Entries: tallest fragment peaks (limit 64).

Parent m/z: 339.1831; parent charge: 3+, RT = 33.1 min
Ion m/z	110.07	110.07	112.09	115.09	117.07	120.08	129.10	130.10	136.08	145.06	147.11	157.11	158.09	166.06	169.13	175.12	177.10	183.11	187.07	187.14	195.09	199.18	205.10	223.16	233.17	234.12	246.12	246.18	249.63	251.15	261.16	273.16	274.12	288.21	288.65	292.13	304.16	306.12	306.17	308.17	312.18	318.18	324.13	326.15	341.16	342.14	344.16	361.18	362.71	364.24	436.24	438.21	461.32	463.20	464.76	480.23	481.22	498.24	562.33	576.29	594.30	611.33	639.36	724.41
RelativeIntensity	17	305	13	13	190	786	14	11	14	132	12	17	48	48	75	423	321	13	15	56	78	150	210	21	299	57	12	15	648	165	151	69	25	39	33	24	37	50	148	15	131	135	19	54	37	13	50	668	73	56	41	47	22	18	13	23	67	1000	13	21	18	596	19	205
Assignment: SGFLIHGER, very high, 99%
Mods: none | Chemical formula: C45H70N14O13 | Monoisotopic mass: 1014.5247 Da | Mass error: +2.7 ppm | Organism: Homo sapiens
Assignments: y4 498.24 | F immonium 120.08 | y3 361.18 | y4++ 249.63 | y5 611.33 | y1 175.12 | int GF-CO 177.10 | H immonium 110.07 | int FL-CO 233.17 | int GF 205.10 | y6 724.41 | a2 117.07 | int IH 251.15 | int FL 261.16 | y5++ 306.17 | int GFL 318.18 | b2 145.06 | int HG 195.09 | y6++ 362.71 | y4-NH3 481.22 | int LIH 364.24 | y3-NH3 344.16 | int HGE-H2O 306.12 | y1-NH3 158.09 | y7++ 436.24 | y2 304.16 | b3-H2O 274.12 | b3 292.13 | y4-H2O 480.23 | int IH-CO 223.16 | int HGE 324.13 | y5-NH3 594.30 | y1-H2O 157.11 | int IHG 308.17 | int GE 187.07 | y8++ 464.76 | R-NH3 immonium 112.09

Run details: Material from Homo sapiens was analysed. Protein cleavage by trypsin. Fragmentation: HCD.